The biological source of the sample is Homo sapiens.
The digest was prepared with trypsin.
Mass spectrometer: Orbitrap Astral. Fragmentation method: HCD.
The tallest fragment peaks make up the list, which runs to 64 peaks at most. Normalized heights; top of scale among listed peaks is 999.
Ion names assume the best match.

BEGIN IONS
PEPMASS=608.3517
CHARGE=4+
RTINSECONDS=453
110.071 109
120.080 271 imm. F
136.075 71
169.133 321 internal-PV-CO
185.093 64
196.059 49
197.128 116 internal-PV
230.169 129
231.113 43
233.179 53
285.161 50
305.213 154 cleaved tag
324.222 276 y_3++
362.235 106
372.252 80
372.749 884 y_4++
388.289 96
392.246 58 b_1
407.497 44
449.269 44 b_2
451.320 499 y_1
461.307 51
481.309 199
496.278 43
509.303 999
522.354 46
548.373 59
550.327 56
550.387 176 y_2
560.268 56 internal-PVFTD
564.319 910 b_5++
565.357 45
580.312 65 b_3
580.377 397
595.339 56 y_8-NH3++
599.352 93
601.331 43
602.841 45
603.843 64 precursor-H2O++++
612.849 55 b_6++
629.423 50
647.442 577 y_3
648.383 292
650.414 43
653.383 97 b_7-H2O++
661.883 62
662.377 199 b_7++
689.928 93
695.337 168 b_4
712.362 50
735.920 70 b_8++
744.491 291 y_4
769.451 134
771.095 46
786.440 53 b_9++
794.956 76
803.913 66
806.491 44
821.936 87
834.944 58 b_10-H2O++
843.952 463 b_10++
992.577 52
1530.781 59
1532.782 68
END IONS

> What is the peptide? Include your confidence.
[TMTpro]-SGMDK[TMTpro]PVFTDPPVK[TMTpro], 99%

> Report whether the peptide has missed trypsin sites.
None were missed.

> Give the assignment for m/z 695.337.
m/z 695.337 is assigned as b_4, that is, the first 4 residues (SGMD), charge 1+.

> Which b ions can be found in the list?
b1, b2, b3, b4, b5, b6, b7, b8, b9 and b10.

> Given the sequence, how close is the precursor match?
Theoretical m/z 608.3525; mass error -1.4 ppm.